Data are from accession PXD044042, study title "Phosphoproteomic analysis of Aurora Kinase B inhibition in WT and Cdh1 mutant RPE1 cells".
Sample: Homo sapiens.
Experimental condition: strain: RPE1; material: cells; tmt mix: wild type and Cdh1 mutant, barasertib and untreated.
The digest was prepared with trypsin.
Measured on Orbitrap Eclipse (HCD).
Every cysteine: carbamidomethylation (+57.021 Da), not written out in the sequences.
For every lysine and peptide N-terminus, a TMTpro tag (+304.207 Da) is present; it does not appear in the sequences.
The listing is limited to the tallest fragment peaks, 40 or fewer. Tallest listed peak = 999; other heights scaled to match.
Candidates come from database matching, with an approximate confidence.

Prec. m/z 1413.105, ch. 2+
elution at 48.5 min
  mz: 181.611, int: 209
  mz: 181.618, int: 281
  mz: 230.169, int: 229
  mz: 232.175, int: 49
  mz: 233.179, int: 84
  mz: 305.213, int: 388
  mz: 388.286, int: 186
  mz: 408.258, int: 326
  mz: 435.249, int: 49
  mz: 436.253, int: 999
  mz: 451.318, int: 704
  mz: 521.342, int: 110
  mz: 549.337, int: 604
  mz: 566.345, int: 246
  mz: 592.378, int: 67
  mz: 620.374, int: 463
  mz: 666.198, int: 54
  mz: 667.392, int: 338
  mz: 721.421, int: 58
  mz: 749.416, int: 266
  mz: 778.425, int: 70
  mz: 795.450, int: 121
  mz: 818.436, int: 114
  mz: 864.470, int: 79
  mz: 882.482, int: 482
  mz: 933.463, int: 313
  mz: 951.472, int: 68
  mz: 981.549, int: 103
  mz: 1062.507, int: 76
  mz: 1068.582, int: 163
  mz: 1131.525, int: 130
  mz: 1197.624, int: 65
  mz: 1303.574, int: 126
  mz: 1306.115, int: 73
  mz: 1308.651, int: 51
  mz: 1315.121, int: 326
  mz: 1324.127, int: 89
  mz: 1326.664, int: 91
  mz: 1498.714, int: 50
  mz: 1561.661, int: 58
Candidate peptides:
#1 MLAES[Phospho]DES[Phospho]GDEESVSQTDK	0.99
Molecular formula: C96[13C]14H181N23[15N]4O52P2S; Calculated mass: 2824.1896 Da; Intensity explained: 76%; Bond coverage: 14 of 18; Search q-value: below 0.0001; Protein match: Oxysterol-binding protein 1 (OSBP, P22059); Protein positions: 186-204; Observed mass: 2824.195 Da; Order not shown by the fragments: S5-S8, G9-D10
Fragment annotation: {"y1": 451.32, "y2": 566.35, "y3": 667.39, "y4": 795.45, "y5": 882.48, "y6": 981.55, "y7": 1068.58, "y8": 1197.62, "y9": 1326.66, "y11": 1498.71, "b1": 436.25, "b2": 549.34, "b3": 620.37, "b4": 749.42, "y4-NH3": 778.43, "y5-H2O": 864.47, "y9-H2O": 1308.65, "b5-H3PO4": 818.44, "b6-H3PO4": 933.46, "b7-H3PO4": 1062.51, "a1": 408.26, "a2": 521.34, "a3": 592.38, "a4": 721.42, "tag ion": 305.21}